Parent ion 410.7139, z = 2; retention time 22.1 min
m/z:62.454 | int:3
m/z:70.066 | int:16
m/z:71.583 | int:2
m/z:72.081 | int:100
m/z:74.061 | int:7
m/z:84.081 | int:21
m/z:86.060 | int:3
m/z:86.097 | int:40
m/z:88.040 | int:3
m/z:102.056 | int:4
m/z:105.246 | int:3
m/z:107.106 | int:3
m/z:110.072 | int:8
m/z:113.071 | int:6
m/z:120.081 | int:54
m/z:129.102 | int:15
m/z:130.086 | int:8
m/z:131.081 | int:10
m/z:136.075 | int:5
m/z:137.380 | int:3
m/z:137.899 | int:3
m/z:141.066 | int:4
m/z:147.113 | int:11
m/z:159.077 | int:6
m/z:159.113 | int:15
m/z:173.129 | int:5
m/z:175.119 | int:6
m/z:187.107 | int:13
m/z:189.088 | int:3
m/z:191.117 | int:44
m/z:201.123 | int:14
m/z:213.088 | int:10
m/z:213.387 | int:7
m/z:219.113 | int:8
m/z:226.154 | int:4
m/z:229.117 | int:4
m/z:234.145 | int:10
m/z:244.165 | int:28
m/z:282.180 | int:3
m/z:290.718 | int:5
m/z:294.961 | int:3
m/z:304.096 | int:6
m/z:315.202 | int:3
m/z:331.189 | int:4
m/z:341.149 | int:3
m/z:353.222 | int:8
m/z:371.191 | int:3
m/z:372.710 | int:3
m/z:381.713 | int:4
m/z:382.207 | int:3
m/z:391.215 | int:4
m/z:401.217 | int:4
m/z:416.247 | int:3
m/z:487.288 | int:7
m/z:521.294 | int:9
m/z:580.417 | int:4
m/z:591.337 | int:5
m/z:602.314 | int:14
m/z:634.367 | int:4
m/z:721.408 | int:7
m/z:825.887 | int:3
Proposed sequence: AFDATAPK (prob. 0.99)
Formula: C37H57N9O12
Explained intensity: 40%
Bond coverage: 6 of 7
Order not fixed by the main ion series: A1-F2
Fragment assignments:
m/z:62.454 | int:3 | ann:unknown
m/z:70.066 | int:16 | ann:imm. P
m/z:71.583 | int:2 | ann:unknown
m/z:72.081 | int:100 | ann:unknown
m/z:74.061 | int:7 | ann:imm. T
m/z:84.081 | int:21 | ann:imm. K-NH3
m/z:86.060 | int:3 | ann:unknown
m/z:86.097 | int:40 | ann:unknown
m/z:88.040 | int:3 | ann:imm. D
m/z:102.056 | int:4 | ann:unknown
m/z:105.246 | int:3 | ann:unknown
m/z:107.106 | int:3 | ann:unknown
m/z:110.072 | int:8 | ann:unknown
m/z:113.071 | int:6 | ann:unknown
m/z:120.081 | int:54 | ann:imm. F
m/z:129.102 | int:15 | ann:y1-H2O
m/z:130.086 | int:8 | ann:y1-NH3
m/z:131.081 | int:10 | ann:unknown
m/z:136.075 | int:5 | ann:unknown
m/z:137.380 | int:3 | ann:unknown
m/z:137.899 | int:3 | ann:unknown
m/z:141.066 | int:4 | ann:unknown
m/z:147.113 | int:11 | ann:y1
m/z:159.077 | int:6 | ann:unknown
m/z:159.113 | int:15 | ann:unknown
m/z:173.129 | int:5 | ann:unknown
m/z:175.119 | int:6 | ann:unknown
m/z:187.107 | int:13 | ann:unknown
m/z:189.088 | int:3 | ann:unknown
m/z:191.117 | int:44 | ann:a2
m/z:201.123 | int:14 | ann:unknown
m/z:213.088 | int:10 | ann:unknown
m/z:213.387 | int:7 | ann:unknown
m/z:219.113 | int:8 | ann:b2
m/z:226.154 | int:4 | ann:y2-H2O
m/z:229.117 | int:4 | ann:unknown
m/z:234.145 | int:10 | ann:unknown
m/z:244.165 | int:28 | ann:y2
m/z:282.180 | int:3 | ann:unknown
m/z:290.718 | int:5 | ann:unknown
m/z:294.961 | int:3 | ann:unknown
m/z:304.096 | int:6 | ann:unknown
m/z:315.202 | int:3 | ann:y3
m/z:331.189 | int:4 | ann:unknown
m/z:341.149 | int:3 | ann:unknown
m/z:353.222 | int:8 | ann:unknown
m/z:371.191 | int:3 | ann:unknown
m/z:372.710 | int:3 | ann:unknown
m/z:381.713 | int:4 | ann:unknown
m/z:382.207 | int:3 | ann:unknown
m/z:391.215 | int:4 | ann:unknown
m/z:401.217 | int:4 | ann:unknown
m/z:416.247 | int:3 | ann:y4
m/z:487.288 | int:7 | ann:y5
m/z:521.294 | int:9 | ann:unknown
m/z:580.417 | int:4 | ann:unknown
m/z:591.337 | int:5 | ann:unknown
m/z:602.314 | int:14 | ann:y6
m/z:634.367 | int:4 | ann:unknown
m/z:721.408 | int:7 | ann:unknown
m/z:825.887 | int:3 | ann:unknown

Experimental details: Species of origin: Maribacter sp. MAR_2009_72. Proteins were subjected to digestion with trypsin. MS instrument: Q Exactive HF | fragmentation: HCD.